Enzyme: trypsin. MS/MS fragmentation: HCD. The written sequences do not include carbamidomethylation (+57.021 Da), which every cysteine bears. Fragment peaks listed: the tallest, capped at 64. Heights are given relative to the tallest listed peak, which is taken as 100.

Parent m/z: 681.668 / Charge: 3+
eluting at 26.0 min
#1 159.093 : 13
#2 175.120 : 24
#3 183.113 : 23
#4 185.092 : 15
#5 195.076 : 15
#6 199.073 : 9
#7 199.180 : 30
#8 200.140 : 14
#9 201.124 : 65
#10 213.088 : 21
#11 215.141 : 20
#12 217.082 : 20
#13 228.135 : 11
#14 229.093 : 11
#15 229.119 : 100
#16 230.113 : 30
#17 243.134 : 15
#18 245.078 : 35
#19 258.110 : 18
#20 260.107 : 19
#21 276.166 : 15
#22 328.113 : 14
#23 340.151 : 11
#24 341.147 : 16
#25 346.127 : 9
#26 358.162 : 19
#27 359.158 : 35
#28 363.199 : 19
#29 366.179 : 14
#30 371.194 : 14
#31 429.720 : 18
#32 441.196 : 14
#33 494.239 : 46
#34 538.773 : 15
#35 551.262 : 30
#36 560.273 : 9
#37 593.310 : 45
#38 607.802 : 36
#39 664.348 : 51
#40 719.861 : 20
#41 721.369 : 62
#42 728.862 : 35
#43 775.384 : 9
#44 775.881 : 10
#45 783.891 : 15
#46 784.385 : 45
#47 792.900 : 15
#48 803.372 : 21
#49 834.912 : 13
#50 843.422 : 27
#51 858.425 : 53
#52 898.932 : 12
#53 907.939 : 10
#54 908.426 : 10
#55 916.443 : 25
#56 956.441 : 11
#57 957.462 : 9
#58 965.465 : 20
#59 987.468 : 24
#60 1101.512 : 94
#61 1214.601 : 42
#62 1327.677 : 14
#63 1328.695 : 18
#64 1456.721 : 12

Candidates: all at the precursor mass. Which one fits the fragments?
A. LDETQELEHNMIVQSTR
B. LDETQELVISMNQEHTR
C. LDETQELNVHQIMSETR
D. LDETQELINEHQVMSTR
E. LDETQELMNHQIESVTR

D
Per candidate, the matched b and y ions number 15 for A, 15 for B, 14 for C, 24 for D and 14 for E.

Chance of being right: 99%
Labelled peaks: 175.120 is y1 | 200.140 is internal IN-CO | 201.124 is a2 | 215.141 is internal EL-CO | 217.082 is internal DE-CO | 228.135 is internal IN | 229.119 is b2 | 230.113 is internal TQ | 243.134 is internal EL | 245.078 is internal DE | 258.110 is internal QE | 276.166 is y2 | 328.113 is internal DET-H2O | 340.151 is b3-H2O | 341.147 is internal ETQ-H2O | 346.127 is internal DET | 358.162 is b3 | 359.158 is internal ETQ | 363.199 is y3 | 371.194 is internal QEL | 429.720 is y7++ | 441.196 is b4-H2O | 494.239 is y4 | 551.262 is y9++ | 593.310 is y5 | 607.802 is y10++ | 664.348 is y11++ | 719.861 is y12-H2O++ | 721.369 is y6 | 728.862 is y12++ | 775.384 is b13++ | 775.881 is b13++ isotope | 783.891 is y13-H2O++ | 784.385 is y13-NH3++ | 792.900 is y13++ | 834.912 is y14-NH3++ | 843.422 is y14++ | 858.425 is y7 | 898.932 is y15-H2O++ | 907.939 is y15++ | 956.441 is y16-H2O++ | 965.465 is y16++ | 987.468 is y8 | 1101.512 is y9 | 1214.601 is y10 | 1327.677 is y11 | 1456.721 is y12